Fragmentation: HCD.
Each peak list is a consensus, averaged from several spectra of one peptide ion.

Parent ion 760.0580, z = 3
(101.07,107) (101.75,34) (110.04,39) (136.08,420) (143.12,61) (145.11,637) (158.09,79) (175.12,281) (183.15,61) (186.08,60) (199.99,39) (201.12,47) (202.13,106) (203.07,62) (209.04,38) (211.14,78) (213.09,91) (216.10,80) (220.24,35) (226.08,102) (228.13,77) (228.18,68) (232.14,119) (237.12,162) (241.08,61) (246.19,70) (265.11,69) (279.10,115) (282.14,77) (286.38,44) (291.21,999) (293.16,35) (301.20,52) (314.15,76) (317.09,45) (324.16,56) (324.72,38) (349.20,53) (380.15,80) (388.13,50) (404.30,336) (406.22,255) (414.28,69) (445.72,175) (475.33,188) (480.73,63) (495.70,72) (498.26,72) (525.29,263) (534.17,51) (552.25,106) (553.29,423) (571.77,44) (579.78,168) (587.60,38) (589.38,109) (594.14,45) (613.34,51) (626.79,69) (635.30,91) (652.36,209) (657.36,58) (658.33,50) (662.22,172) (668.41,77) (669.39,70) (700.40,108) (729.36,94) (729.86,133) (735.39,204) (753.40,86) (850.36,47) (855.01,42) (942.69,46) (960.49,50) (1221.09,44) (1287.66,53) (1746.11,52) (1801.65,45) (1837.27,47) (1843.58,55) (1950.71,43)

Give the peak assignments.
| m/z | ion |
|---|---|
| 101.07 | imm. Q |
| 136.08 | imm. Y |
| 145.11 | cleaved tag |
| 202.13 | b1 |
| 291.21 | y1 |
| 314.15 | internal QNA |
| 349.20 | b2 |
| 380.15 | internal TYD |
| 404.30 | y2 |
| 406.22 | b3 |
| 475.33 | y3 |
| 525.29 | a4 |
| 553.29 | b4 |
| 589.38 | y4 |
| 652.36 | b5 |
| 700.40 | y5-NH3 |
| 735.39 | b6-H2O |
| 753.40 | b6 |

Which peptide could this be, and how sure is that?
[iTRAQ4plex]-GFGFVTYDSSQEVQNAIK[iTRAQ4plex]
Probability: 99%

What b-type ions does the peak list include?
b1, b2, b3, b4, b5 and b6.